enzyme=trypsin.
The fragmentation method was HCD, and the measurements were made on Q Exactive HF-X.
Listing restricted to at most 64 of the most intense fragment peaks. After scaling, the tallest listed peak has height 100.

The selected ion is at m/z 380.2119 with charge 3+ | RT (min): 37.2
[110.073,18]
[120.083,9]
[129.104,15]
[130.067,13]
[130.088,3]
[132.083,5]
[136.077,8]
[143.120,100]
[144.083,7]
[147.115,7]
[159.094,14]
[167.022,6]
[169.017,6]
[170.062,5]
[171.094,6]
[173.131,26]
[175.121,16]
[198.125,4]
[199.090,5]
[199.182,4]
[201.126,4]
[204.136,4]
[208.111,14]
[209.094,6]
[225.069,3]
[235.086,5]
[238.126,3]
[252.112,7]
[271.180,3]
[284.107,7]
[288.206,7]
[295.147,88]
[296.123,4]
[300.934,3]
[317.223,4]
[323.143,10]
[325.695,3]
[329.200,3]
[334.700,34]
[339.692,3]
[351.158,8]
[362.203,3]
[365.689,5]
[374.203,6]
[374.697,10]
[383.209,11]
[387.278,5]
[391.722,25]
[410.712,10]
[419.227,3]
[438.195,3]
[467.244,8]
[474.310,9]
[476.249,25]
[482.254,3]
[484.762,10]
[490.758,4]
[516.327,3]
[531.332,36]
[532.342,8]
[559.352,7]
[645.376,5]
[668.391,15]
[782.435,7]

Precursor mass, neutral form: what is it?
In daltons, 1137.614, from (m/z − 1.00728) × 3.

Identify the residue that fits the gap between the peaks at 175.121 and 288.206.
Spacing 113.085 -> leucine or isoleucine (L/I), residue mass 113.084.

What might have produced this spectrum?
  [+57.0215]-LWNHGSVIR (confidence 0.85)

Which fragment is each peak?
110.073 = immonium H | 143.120 = a1 | 159.094 = immonium W | 175.121 = y1 | 252.112 = int(NH) | 271.180 = y2-NH3 | 288.206 = y2 | 325.695 = y6-H2O^2 | 329.200 = a2 | 334.700 = y6^2 | 383.209 = y7-NH3^2 | 387.278 = y3 | 391.722 = y7^2 | 438.195 = int(WNH) | 474.310 = y4 | 476.249 = y8-NH3^2 | 484.762 = y8^2 | 531.332 = y5 | 668.391 = y6 | 782.435 = y7